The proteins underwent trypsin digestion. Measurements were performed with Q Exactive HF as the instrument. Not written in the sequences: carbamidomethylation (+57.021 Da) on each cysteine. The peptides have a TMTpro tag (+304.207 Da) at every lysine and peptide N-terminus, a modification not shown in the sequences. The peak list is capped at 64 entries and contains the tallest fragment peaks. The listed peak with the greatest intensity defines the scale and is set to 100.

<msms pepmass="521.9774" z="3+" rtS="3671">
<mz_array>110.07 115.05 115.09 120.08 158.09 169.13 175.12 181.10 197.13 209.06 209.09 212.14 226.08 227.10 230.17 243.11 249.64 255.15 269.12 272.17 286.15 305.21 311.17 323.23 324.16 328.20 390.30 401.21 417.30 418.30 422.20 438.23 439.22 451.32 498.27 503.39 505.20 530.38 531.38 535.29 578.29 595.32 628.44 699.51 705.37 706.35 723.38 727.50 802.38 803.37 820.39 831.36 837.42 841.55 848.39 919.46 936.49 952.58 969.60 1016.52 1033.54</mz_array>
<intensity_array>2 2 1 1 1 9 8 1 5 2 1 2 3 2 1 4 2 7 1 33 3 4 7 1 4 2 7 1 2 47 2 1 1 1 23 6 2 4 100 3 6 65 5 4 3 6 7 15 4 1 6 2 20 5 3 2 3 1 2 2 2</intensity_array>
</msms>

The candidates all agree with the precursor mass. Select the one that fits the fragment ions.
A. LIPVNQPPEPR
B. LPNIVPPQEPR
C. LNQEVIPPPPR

A; LIPVNQPPEPR.

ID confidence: confident
Assignments:
ion	m/z
y1-NH3+	158.09
internal PV-CO	169.13
y1+	175.12
internal PV	197.13
internal PE-H2O	209.09
internal PE	227.10
internal NQ	243.11
y4++	249.64
y2-NH3+	255.15
y2+	272.17
whole tag	305.21
internal PVN	311.17
internal PPE	324.16
a1+	390.30
y3+	401.21
b1+	418.30
y4+	498.27
a2+	503.39
b2+	531.38
y5-NH3+	578.29
y5+	595.32
b3+	628.44
a4+	699.51
y6-H2O+	705.37
y6-NH3+	706.35
y6+	723.38
b4+	727.50
y7-NH3+	820.39
y7+	837.42
b5+	841.55
y8-NH3+	919.46
y8+	936.49
b6-NH3+	952.58
b6+	969.60
y9-NH3+	1016.52
y9+	1033.54